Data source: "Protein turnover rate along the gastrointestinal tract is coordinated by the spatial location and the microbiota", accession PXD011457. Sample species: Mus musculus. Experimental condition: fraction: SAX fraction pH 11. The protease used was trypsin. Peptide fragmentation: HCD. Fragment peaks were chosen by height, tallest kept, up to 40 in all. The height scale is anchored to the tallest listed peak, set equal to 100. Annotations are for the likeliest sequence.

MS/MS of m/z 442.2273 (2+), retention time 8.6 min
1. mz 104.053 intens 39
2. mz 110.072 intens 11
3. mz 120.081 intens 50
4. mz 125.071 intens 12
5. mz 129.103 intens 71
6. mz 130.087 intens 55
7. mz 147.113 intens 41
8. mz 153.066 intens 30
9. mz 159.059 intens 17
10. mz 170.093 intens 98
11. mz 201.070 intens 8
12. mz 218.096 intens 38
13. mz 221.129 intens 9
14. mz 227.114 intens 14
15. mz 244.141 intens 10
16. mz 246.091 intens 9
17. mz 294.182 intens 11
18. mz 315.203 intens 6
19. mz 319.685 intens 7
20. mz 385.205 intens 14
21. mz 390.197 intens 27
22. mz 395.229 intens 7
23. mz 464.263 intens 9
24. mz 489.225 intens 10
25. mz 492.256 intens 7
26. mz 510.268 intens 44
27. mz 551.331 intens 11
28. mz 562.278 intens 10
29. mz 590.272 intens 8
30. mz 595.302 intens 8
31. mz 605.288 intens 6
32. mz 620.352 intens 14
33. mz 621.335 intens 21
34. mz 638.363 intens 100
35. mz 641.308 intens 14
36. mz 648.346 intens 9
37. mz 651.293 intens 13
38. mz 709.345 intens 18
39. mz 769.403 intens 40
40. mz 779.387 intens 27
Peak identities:
m/z 104.053: imm(M)
m/z 120.081: imm(F)
m/z 129.103: y1-18
m/z 130.087: y1-17
m/z 147.113: y1
m/z 218.096: a2
m/z 244.141: internal SR
m/z 246.091: b2
m/z 294.182: y2
m/z 319.685: y5^2
m/z 385.205: y6^2
m/z 395.229: y3
m/z 489.225: b4
m/z 492.256: internal SRTF
m/z 551.331: y4
m/z 562.278: a5
m/z 590.272: b5
m/z 620.352: y5-18
m/z 621.335: y5-17
m/z 638.363: y5
m/z 769.403: y6
Top hit: NMSRTFK - 0.99
Monoisotopic mass: 882.4382 Da
Matched intensity: 60%
Bonds covered: 6 of 6
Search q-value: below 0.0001
Taxon: Mus musculus
Neutral mass: 882.440 Da
Stretches of unproven order: none